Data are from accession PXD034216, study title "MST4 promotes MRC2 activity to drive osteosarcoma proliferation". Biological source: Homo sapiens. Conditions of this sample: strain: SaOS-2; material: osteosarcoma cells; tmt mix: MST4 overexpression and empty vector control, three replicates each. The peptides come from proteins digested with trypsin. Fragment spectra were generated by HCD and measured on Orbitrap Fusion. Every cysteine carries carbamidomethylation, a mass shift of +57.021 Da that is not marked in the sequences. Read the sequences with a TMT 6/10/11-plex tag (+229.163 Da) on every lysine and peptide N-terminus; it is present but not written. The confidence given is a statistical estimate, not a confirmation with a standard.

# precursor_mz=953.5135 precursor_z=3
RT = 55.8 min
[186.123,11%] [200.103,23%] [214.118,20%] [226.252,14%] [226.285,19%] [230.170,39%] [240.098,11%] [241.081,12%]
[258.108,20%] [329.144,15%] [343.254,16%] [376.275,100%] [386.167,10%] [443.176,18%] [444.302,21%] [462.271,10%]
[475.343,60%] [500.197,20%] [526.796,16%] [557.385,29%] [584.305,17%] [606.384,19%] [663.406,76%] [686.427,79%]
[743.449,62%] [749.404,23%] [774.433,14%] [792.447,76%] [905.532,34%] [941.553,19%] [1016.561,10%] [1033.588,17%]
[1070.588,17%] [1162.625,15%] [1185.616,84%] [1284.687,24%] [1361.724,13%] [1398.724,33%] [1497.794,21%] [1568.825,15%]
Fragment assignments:
internal-VN-CO	186.123
internal-AQ	200.103
internal-VN	214.118
cleaved tag	230.170
internal-QE-H2O	240.098
internal-QE	258.108
internal-DVN	329.144
b1	343.254
y1	376.275
internal-QEQ	386.167
internal-PTED	443.176
b2	444.302
y2	475.343
b3	557.385
y3	606.384
y4	663.406
b4	686.427
b5	743.449
y5-H2O	774.433
y5	792.447
y6	905.532
b7	941.553
y7-NH3	1016.561
y7	1033.588
b8	1070.588
y8	1162.625
b9	1185.616
b10	1284.687
y10	1361.724
b11	1398.724
b12	1497.794
b13	1568.825
Shortlist:
- ITLEGPTEDVNVAQEQIEGMVK (confidence 99%)
PTMs: only the fixed ones; Elemental formula: C118[13C]8H210N28[15N]2O42S; Calculated monoisotopic mass: 2857.5149 Da; Mass error: +1.3 ppm; Protein: Vigilin (HDLBP, Q00341); Protein positions: 408-429; Residues whose order the peaks leave open: P6-T7